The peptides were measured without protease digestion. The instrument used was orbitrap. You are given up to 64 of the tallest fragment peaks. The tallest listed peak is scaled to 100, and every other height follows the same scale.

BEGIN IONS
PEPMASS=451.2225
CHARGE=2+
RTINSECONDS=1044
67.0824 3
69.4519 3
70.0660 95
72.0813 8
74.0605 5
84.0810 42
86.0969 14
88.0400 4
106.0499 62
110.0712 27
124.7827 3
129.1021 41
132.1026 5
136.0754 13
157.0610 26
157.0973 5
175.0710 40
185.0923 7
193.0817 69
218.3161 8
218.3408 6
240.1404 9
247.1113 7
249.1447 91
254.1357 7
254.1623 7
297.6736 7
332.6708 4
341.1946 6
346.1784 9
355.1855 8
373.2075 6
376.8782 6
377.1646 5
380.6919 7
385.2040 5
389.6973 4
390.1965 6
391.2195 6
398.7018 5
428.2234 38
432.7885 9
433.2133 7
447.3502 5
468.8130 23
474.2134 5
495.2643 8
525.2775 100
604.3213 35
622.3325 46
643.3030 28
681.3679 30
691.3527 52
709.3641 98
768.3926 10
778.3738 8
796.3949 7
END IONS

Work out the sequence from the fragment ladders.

Precursor: m/z 451.2225; charge: 2+; neutral mass: 900.430 Da.

y series (read from the C-terminus; start 19.018, water plus a proton):
y1 106.0499: +87.0321 = S
y2 193.0817: +87.0318 = S
y4 377.1646: +184.0829 = a gap that fits P + S (order open)
y5 474.2134: +97.0488 = P
Beyond the last y ion, up to the whole peptide (MH+): 427.22 = a gap of unknown composition

b ladder, starting at 1.007 for a proton, read from the N-terminus:
b2 185.0923: +184.0850 = a gap that fits P + S (order open)
b3 341.1946: +156.1023 = R
b4 428.2234: +87.0288 = S
b5 525.2775: +97.0541 = P
b6 622.3325: +97.0550 = P
b7 709.3641: +87.0316 = S
b8 796.3949: +87.0308 = S
Last b ion to whole peptide (MH+, less water): 87.03 = S

These steps get as far as [184.0850 Da]RSPPSSS, leaving the gaps open.

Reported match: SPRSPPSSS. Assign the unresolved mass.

Gap 184.0850 -> SP (184.085)
Total: 900.430 Da calculated, 900.430 Da from the precursor.

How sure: 99%
Matched peaks:
m/z 525.2775: b_5
m/z 709.3641: b_7
m/z 70.0660: imm(P)
m/z 193.0817: y_2
m/z 106.0499: y_1
m/z 691.3527: b_7-H2O
m/z 622.3325: b_6
m/z 175.0710: y_2-H2O
m/z 428.2234: b_4
m/z 604.3213: b_6-H2O
m/z 681.3679: a_7
m/z 346.1784: b_7-H2O++
m/z 355.1855: b_7++
m/z 185.0923: b_2
m/z 254.1623: int(PR)
m/z 796.3949: b_8
m/z 254.1357: b_5-H2O++
m/z 341.1946: b_3
m/z 474.2134: y_5
m/z 157.0973: a_2
m/z 398.7018: b_8++
m/z 377.1646: y_4
m/z 389.6973: b_8-H2O++
m/z 88.0400: y_1-H2O